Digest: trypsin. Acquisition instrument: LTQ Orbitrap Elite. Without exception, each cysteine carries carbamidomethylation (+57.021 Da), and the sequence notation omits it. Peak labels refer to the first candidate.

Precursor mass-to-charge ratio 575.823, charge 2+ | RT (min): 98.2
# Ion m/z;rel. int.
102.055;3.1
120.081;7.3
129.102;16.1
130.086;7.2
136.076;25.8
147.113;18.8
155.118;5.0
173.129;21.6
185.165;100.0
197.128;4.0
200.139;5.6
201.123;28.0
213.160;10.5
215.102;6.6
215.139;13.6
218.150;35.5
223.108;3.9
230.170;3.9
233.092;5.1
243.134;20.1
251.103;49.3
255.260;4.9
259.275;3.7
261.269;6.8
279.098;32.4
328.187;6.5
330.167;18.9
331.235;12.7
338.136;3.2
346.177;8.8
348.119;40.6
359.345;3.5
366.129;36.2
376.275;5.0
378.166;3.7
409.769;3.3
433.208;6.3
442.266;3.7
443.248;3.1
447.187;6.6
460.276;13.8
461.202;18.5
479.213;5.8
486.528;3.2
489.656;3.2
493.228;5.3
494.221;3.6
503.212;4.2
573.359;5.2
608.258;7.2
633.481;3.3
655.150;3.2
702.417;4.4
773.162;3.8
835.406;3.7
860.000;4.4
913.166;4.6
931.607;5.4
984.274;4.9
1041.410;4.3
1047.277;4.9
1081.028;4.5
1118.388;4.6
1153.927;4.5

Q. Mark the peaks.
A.
102.055  immonium E
129.102  y1-H2O
130.086  y1-NH3
136.076  immonium Y
147.113  y1
185.165  a2
200.139  y2-H2O
201.123  y2-NH3
213.160  b2
218.150  y2
328.187  b3
330.167  int(SIE)
331.235  y3
348.119  int(DYS-H2O)
366.129  int(DYS)
378.166  int(VDY)
442.266  y4-H2O
443.248  y4-NH3
460.276  y4
479.213  int(DYSI)
493.228  int(YSIE)
573.359  y5

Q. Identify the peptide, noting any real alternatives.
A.
1) LVDYSIEIAK (near certain)

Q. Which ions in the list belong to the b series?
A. b2 and b3.

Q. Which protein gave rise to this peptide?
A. Link domain-containing protein (MGAL_10B058414, A0A8B6BRW7), residues 517 to 526.

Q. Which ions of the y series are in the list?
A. y1, y2, y3, y4 and y5.